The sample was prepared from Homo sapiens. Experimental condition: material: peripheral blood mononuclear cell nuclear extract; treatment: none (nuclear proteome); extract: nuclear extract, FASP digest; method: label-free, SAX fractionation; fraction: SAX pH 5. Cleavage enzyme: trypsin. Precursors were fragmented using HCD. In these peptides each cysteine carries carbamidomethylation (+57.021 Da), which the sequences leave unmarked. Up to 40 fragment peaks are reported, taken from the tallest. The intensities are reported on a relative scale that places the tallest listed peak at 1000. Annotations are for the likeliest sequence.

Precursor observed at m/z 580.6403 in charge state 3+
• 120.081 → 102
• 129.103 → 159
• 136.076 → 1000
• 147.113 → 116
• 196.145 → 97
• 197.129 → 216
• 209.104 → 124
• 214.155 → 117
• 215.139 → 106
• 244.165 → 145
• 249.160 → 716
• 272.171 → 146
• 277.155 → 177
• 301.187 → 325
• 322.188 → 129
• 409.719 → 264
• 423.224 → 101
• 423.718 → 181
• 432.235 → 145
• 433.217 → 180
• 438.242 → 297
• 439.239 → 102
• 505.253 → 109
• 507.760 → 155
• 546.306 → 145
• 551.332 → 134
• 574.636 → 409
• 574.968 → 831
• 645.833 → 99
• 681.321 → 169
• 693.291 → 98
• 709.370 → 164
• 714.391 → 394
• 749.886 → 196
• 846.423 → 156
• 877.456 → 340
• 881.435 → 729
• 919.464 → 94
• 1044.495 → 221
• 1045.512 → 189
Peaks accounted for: y1-H2O+ = 129.103, Imm-Y = 136.076, y1+ = 147.113, int AH = 209.104, a2+ = 214.155, y2+ = 244.165, int IY-CO = 249.160, int IY = 277.155, y3+ = 301.187, int LAH = 322.188, b7-H2O++ = 423.224, b7-NH3++ = 423.718, b7++ = 432.235, b4-NH3+ = 433.217, y4+ = 438.242, y7++ = 439.239, b8-NH3++ = 505.253, y8++ = 507.760, b5-NH3+ = 546.306, y5+ = 551.332, prec-H2O+++ = 574.636, prec-NH3+++ = 574.968, y10++ = 645.833, b6-NH3+ = 709.370, y6+ = 714.391, y12++ = 749.886, b7-NH3+ = 846.423, y7+ = 877.456
Proposed sequence: QLAHIYHYYIHGPK
Certainty: 0.99
Mods: none; Intensity explained: 75%; Backbone bonds with an ion: 10 of 13; Protein's organism: Homo sapiens; Order not shown by the fragments: Q1-L2, A3-H4, I5-Y6